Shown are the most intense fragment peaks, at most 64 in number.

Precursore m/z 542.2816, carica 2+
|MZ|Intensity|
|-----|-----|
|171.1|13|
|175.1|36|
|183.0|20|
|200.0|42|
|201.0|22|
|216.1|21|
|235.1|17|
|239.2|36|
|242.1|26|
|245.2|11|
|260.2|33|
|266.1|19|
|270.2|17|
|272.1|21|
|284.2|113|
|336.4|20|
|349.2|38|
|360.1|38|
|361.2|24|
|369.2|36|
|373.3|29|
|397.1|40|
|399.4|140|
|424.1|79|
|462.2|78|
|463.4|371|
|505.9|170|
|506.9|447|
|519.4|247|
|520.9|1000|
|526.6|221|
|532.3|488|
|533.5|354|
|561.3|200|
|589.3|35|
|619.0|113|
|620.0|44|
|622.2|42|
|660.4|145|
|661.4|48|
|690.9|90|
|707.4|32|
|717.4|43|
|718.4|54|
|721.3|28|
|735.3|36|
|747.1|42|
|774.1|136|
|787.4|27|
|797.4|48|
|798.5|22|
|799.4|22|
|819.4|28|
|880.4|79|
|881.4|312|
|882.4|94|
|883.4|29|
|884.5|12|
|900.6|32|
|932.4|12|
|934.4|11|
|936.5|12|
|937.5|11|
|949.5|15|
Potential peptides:
1. (+43.01)-DGAHVVISSR: 80%
Measured neutral mass: 1082.549 Da
Fragment ions:
y1 175.1
b2 216.1
y3 349.2
y7^2 399.4
b4 424.1
y4 462.2
y9^2 463.4
y5 561.3
b6 622.2
y6 660.4
y6 isotope 661.4
a7 707.4
b7 735.3
y7 797.4
y7 isotope 798.5
a9 881.4

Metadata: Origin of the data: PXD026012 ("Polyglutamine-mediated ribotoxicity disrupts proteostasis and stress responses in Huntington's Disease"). Species listed for the study: Homo sapiens and Mus musculus. Conditions of this sample: method: CID, ion trap MS/MS peak list (MaxQuant). Enzymatic digestion was performed using trypsin. Fragment tolerance: 0.5 m/z.